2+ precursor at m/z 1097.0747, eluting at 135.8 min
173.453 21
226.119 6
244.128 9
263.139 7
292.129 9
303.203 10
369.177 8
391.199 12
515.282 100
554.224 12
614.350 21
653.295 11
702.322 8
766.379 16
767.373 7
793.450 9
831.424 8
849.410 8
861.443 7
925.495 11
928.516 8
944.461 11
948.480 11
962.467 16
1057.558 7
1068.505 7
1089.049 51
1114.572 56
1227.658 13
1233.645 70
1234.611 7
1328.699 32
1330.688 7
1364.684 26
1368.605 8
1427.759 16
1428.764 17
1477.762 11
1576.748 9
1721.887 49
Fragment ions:
y3 +GVK	303.203
y5 +PD	515.282
y6 +V	614.350
y9 +NSI	928.516
y10 +E	1057.558
y11 +G	1114.572
y12 +I	1227.658
y13 +T	1328.699
y14 +V	1427.759
b2 +VY	263.139
b3 +Q	391.199
b5 +FD	653.295
b6 +I	766.379
b8-H2O	948.480
internal YQ	292.129
internal VPDG	369.177
internal YQFD	554.224
y14 13C	1428.764
Call: VYQFDIVTIGENSIVPDGVK (almost certain)
Calculated monoisotopic mass: 2192.1365 Da | Intensity explained: 50% | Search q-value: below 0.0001 | Observed mass: 2192.135 Da | Order taken from the database: V1-Y2, F4-D5, N12-I14, P16-D17, G18-K20

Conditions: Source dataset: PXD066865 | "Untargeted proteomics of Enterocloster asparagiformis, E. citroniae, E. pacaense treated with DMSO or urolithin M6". Sample details: material: cell lysate; treatment: vehicle (DMSO); time: 4 h. The peptides come from proteins digested with trypsin. Acquisition was done on Orbitrap Fusion.